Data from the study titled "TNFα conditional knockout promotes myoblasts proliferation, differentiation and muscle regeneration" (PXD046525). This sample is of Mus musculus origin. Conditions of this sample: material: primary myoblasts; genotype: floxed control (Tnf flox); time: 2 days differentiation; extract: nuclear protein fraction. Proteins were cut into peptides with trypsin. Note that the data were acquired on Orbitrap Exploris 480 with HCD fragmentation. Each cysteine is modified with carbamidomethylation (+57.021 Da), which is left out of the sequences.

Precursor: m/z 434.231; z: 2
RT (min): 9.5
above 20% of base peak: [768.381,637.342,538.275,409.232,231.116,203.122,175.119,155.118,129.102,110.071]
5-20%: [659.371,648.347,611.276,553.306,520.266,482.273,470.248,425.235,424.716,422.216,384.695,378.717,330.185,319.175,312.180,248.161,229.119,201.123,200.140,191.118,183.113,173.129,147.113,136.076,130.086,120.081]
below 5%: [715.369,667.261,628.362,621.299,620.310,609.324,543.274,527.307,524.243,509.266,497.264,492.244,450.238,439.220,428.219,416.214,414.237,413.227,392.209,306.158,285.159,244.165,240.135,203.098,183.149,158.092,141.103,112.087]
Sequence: VMVEPHR
Assignment confidence: 0.99
Modifications: none | Chemical formula: C37H62N12O10S | Theoretical neutral mass: 866.4433 Da | Explained intensity: 57% | Bonds covered: 6 of 6 | Organism: Mus musculus | Specificity: one end was not made by the enzyme
Marked peaks: y1 at 175.119, y2 at 312.180, y3 at 409.232, y4 at 538.275, y5 at 637.342, y5²⁺ at 319.175, y6 at 768.381, y6²⁺ at 384.695, b2 at 231.116, b3 at 330.185, y1-NH3 at 158.092, y3-NH3 at 392.209, y4-H2O at 520.266, y5-NH3 at 620.310, a2 at 203.122, internal-VE-CO at 201.123, internal-VE at 229.119, imm H at 110.071, imm R-NH3 at 112.087